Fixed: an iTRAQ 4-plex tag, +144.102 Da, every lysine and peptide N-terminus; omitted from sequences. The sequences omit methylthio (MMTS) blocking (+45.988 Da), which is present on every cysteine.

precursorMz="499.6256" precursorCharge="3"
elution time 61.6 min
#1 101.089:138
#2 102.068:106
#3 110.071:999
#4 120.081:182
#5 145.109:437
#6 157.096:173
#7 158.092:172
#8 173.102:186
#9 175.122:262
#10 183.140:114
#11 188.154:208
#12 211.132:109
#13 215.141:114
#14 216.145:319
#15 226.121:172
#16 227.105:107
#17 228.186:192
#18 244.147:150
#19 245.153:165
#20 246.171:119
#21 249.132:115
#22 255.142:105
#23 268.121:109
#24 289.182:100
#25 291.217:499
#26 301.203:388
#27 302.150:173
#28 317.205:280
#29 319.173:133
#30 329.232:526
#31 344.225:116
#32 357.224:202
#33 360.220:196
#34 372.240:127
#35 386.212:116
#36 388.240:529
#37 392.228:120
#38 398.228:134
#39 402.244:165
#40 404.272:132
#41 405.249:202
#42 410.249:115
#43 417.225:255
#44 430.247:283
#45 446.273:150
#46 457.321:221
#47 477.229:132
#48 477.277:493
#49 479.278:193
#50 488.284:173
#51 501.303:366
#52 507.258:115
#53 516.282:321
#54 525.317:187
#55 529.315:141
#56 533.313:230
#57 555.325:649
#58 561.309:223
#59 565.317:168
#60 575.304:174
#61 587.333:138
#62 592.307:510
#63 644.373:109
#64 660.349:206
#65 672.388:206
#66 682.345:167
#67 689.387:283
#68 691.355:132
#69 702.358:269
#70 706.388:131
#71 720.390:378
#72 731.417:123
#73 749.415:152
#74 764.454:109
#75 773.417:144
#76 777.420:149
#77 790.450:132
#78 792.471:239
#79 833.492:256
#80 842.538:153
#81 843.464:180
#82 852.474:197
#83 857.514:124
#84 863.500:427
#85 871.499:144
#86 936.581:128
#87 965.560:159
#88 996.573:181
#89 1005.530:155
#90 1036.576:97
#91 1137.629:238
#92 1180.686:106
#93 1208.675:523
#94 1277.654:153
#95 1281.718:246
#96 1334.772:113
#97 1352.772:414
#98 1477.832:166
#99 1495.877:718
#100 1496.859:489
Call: ATALYKEIGSR (strong)
Mods: only the fixed ones
Calculated mass: 1495.8602 Da
Mass error: -3.5 ppm
Explained intensity: 17%
Cleavages seen: 9 of 10
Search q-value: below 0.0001
Order not fixed by the main ion series: G9-S10
Interpreted peaks:
555.325 → y8++
145.109 → cleaved tag
216.145 → b1
175.122 → y1
833.492 → y6
1281.718 → y10
533.313 → b7++
561.309 → y5
188.154 → a1
996.573 → y7
302.150 → y3-NH3
158.092 → y1-NH3
319.173 → y3
936.581 → b6
1180.686 → y9

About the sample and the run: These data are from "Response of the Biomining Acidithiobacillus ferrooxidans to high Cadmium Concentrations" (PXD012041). The sample was obtained from Acidithiobacillus ferrooxidans ATCC 53993. Experimental condition: strain: ATCC 53993; material: cells; itraq mix: control (114), adapted to 100 mM CdSO4 (115), 60 min shock in 75 mM CdSO4 (116). The peptides result from digestion with trypsin. Instrument used: TripleTOF 5600.